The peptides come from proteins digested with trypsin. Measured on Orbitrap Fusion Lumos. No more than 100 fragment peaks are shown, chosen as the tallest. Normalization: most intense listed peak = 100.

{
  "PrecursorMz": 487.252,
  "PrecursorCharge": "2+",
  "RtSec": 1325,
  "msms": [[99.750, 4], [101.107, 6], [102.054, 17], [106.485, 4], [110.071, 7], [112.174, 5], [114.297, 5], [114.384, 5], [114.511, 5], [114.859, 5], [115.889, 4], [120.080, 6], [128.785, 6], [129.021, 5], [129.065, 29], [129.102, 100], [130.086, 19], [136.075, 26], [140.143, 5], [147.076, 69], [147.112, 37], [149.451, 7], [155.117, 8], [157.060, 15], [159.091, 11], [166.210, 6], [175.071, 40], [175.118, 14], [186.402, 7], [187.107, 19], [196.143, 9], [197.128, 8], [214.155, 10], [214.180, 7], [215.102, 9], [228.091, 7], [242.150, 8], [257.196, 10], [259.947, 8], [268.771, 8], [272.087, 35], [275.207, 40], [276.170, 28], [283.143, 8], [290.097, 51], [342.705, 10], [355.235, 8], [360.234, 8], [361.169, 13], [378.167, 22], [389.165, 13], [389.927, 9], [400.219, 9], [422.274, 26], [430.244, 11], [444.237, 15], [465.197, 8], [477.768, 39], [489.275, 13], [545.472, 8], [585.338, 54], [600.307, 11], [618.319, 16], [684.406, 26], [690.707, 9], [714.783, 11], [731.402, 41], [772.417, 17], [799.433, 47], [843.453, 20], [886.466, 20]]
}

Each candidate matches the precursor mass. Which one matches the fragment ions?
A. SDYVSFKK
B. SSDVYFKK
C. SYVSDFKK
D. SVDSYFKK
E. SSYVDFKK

B. b and y ions with a match: 5 for A, 12 for B, 4 for C, 7 for D and 7 for E.

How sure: 99%
Matched peaks: y1-H2O+ = 129.102, a2+ = 147.076, y4+ = 585.338, b3+ = 290.097, y6+ = 799.433, b2+ = 175.071, y2+ = 275.207, y1+ = 147.112, b3-H2O+ = 272.087, int(FK) = 276.170, y3+ = 422.274, y5+ = 684.406, immonium Y = 136.075, int(DVY) = 378.167, y7+ = 886.466, int(DV-CO) = 187.107, y1-NH3+ = 130.086, b2-H2O+ = 157.060, a4+ = 361.169, b4+ = 389.165, y2-H2O+ = 257.196, y5++ = 342.705, int(DV) = 215.102, y6++ = 400.219, int(SDVY) = 465.197, immonium K = 101.107, immonium F = 120.080
Another precursor seems to contribute: QLLEEGKR (2+), giving y1+ = 175.118, b2+ = 242.150, b3+ = 355.235, y3+ = 360.234, y4+ = 489.275, y5+ = 618.319, y6+ = 731.402